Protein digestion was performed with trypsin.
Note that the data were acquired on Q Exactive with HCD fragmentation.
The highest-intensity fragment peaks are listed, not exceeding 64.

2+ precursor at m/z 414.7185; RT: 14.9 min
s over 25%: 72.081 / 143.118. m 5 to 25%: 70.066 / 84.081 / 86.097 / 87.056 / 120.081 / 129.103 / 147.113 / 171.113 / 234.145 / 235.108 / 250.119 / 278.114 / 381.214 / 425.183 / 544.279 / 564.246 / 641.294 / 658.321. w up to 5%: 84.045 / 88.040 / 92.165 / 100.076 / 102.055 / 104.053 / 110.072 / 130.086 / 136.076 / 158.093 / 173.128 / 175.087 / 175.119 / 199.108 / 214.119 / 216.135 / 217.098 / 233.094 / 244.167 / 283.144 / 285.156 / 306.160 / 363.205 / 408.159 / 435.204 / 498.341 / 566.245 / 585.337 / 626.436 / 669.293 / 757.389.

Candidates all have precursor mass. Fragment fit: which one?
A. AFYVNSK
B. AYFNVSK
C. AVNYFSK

C
Totals of matched b and y ions: 3 for A, 4 for B and 8 for C.

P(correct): 99%
Ion assignments: 72.081 immonium V, 84.081 immonium K-17, 87.056 immonium N, 120.081 immonium F, 129.103 y1-18, 130.086 y1-17, 136.076 immonium Y, 143.118 a2, 147.113 y1, 171.113 b2, 214.119 VN internal, 216.135 y2-18, 217.098 FS-18 internal, 234.145 y2, 235.108 FS internal, 250.119 NY-28 internal, 278.114 NY internal, 285.156 b3, 363.205 y3-18, 381.214 y3, 425.183 NYF internal, 544.279 y4, 641.294 y5-17, 658.321 y5, 757.389 y6